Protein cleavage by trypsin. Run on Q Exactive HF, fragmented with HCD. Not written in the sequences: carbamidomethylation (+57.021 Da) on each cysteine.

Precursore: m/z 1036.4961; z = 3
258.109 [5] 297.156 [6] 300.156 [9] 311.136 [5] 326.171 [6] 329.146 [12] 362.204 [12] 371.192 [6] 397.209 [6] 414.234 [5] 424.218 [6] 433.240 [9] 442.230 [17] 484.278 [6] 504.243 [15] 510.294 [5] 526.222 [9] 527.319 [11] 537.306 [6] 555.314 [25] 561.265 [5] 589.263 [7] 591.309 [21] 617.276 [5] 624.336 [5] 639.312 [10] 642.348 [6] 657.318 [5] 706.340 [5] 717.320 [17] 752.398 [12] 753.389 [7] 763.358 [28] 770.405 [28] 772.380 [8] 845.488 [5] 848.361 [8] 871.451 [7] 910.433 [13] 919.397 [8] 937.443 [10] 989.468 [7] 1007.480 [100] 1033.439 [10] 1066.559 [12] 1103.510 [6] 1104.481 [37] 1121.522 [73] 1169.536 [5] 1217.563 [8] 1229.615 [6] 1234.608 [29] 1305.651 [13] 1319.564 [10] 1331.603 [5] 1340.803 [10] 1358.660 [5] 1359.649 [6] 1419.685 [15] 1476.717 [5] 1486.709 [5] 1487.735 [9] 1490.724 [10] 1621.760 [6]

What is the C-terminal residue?
The residue is lysine (K).

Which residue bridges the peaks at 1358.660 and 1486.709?
The step is 128.049; glutamine (Q) has residue mass 128.059 and matches it.

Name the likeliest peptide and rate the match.
AAGELLSQPQAYEQMANAINPFGDGTASQK
Reliability: very high, 99%

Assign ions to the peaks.
int EQ: 258.109
int PQA: 297.156
int GEL: 300.156
b4-H2O+: 311.136
b4+: 329.146
y3+: 362.204
int AGEL: 371.192
a5+: 414.234
b5-H2O+: 424.218
y4+: 433.240
b5+: 442.230
y10++: 504.243
a6+: 527.319
b6-H2O+: 537.306
b6+: 555.314
y11++: 561.265
int PQAYE: 589.263
y6+: 591.309
b7-H2O+: 624.336
b7+: 642.348
y7+: 706.340
int PQAYEQ: 717.320
b8-H2O+: 752.398
y8+: 763.358
b8+: 770.405
y9+: 910.433
y10-H2O+: 989.468
y10+: 1007.480
b11+: 1066.559
y11-H2O+: 1103.510
y11+: 1121.522
y22++: 1169.536
b12+: 1229.615
y12+: 1234.608
y13+: 1305.651
b13+: 1358.660
y14+: 1419.685
b14+: 1486.709
y15+: 1490.724
y16+: 1621.760

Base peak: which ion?
What appears at m/z 1007.480 is y10+, namely the last 10 residues (PFGDGTASQK), charge 1+.